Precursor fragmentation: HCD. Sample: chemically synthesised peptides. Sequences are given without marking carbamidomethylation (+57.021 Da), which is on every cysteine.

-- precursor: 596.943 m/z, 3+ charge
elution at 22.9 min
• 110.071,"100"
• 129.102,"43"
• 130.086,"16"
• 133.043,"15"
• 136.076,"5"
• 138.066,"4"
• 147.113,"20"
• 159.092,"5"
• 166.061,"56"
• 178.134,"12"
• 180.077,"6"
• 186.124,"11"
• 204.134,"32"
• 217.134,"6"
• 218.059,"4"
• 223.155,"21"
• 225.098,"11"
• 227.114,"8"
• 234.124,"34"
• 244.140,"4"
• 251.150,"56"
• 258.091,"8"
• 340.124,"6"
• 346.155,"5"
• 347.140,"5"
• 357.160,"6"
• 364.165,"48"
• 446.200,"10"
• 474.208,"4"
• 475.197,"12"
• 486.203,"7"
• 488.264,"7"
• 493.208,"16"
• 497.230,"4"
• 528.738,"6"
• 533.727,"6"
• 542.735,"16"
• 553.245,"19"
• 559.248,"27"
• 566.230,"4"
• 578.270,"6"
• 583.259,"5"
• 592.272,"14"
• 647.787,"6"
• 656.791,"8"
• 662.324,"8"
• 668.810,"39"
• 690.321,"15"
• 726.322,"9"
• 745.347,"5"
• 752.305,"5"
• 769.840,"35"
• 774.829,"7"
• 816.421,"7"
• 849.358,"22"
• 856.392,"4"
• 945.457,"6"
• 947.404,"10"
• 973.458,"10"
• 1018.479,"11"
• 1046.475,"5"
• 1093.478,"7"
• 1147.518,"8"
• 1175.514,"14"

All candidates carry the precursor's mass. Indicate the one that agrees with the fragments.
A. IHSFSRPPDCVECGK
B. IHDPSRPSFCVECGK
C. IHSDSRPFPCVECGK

Which one? C, IHSDSRPFPCVECGK.

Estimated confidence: high
Identified fragments:
ion	m/z
y1	147.113
y2	204.134
y3	364.165
y4	493.208
y5	592.272
y6	752.305
y7	849.358
y9	1093.478
y11(2+)	668.810
y12(2+)	726.322
y13(2+)	769.840
y14(3+)	559.248
b2	251.150
y1-H2O	129.102
y1-NH3	130.086
y2-H2O	186.124
y3-H2O	346.155
y3-NH3	347.140
y4-H2O	475.197
a2	223.155
int CG	218.059
int HS	225.098
int SR	244.140
int PC	258.091
int HSD	340.124
int PCV	357.160
int SDSR	446.200
int PCVE	486.203
int SRPF	488.264
imm H	110.071
imm C(cam)	133.043